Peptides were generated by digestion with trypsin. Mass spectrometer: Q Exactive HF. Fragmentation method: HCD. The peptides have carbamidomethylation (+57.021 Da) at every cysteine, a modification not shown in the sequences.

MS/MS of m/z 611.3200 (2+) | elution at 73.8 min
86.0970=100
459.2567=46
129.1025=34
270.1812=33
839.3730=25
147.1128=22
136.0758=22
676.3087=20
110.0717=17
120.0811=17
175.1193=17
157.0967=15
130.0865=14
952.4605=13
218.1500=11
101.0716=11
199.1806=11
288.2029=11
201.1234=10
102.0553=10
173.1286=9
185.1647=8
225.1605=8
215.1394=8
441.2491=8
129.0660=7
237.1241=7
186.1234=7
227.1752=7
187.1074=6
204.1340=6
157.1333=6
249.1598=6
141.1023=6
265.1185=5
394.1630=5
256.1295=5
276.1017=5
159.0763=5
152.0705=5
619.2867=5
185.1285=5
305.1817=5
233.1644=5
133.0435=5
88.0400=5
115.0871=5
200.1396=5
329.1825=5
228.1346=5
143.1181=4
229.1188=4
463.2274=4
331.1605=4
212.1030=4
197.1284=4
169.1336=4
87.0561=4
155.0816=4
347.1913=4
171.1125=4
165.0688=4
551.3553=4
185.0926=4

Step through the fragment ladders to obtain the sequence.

The precursor has m/z 611.3200 and charge 2+, which gives a neutral mass of 1220.625 Da.

y series, reading in from the C-terminus, initial value water plus a proton (19.018):
y1 147.1128: +128.0950 = K
y2 204.1340: +57.0212 = G
y3 305.1817: +101.0477 = T
y5 459.2567: +154.0750 = possibly G + P
y6 619.2867: +160.0300 = C(+57.02)
y7 676.3087: +57.0220 = G
y8 839.3730: +163.0643 = Y
y9 952.4605: +113.0875 = L/I
Remaining mass between the last y ion and MH+: 269.17 = possibly L/I + R

b fragments, read from the N-terminus, starting with one proton (1.007):
b 157.0967: +156.0894 = possibly R, or G + V
b 270.1812: +113.0845 = L/I

Together the steps give [gap 156.0894]LLYGC[gap 154.0750]TGK, with each open stretch written as its mass. L = Leu or Ile.

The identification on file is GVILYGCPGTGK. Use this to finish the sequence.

The gap of 156.0894 is GV, calculated 156.090.
The gap of 154.0750 is PG, calculated 154.074.
Whole peptide: calculated 1220.622 Da, measured 1220.625.

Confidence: 0.99
Labelled peaks: imm(L/I) at 86.0970, a2 at 129.1025, y1-NH3 at 130.0865, imm(C(cam)) at 133.0435, imm(Y) at 136.0758, y1 at 147.1128, internal PG at 155.0816, b2 at 157.0967, internal GT at 159.0763, y2-H2O at 186.1234, y2-NH3 at 187.1074, internal IL-CO at 199.1806, y2 at 204.1340, internal IL at 227.1752, internal PGT at 256.1295, b3 at 270.1812, y3 at 305.1817, y5-H2O at 441.2491, y5 at 459.2567, y6 at 619.2867, y7 at 676.3087, y8 at 839.3730, y9 at 952.4605